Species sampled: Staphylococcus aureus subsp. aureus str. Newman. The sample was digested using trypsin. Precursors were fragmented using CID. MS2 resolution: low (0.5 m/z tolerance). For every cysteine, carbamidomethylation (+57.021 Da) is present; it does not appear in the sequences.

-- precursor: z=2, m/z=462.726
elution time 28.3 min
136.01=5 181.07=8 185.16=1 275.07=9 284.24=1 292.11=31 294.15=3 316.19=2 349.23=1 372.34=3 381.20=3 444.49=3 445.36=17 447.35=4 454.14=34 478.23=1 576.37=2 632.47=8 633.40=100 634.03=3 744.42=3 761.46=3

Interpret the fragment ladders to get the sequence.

Converting the precursor at m/z 462.726 (2+) to neutral mass gives 923.437 Da.

y series | from C-terminus | start H2O + H+ (19.018):
y? 185.16: +166.14 = residues not identified by this step
y? 284.24: +99.08 = V
y? 447.35: +163.11 = Y
y? 576.37: +129.02 = E
y? 633.40: +57.03 = G
y? 761.46: +128.06 = K/Q
MH+ exceeds the last y ion by 162.98, corresponding to Y

Here is the b series, read from the N-terminus and starting from a proton (1.007):
b2 292.11: +291.10 = possibly C(+57.02) + M, or K/Q + Y (order not shown)
b3 349.23: +57.12 = G
b4 478.23: +129.00 = E
Delta mass, final b ion to full peptide (MH+ minus water): 428.20 = residues not identified by this step

What the steps support is Y(K/Q)GEYV(166.14 Da); they leave the rest open.

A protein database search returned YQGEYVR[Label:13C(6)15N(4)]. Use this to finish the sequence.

Gap 166.14 -> R[Label:13C(6)15N(4)] (166.109)
The peptide's calculated mass is 923.438 Da.

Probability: 99%
Identified fragments: y1 at 185.16; b2-NH3 at 275.07; y2 at 284.24; b2 at 292.11; b3 at 349.23; y6-H2O(2+) at 372.34; y6(2+) at 381.20; y3 at 447.35; parent-H2O(2+) at 454.14; b4 at 478.23; y4 at 576.37; y5 at 633.40; y6-NH3 at 744.42; y6 at 761.46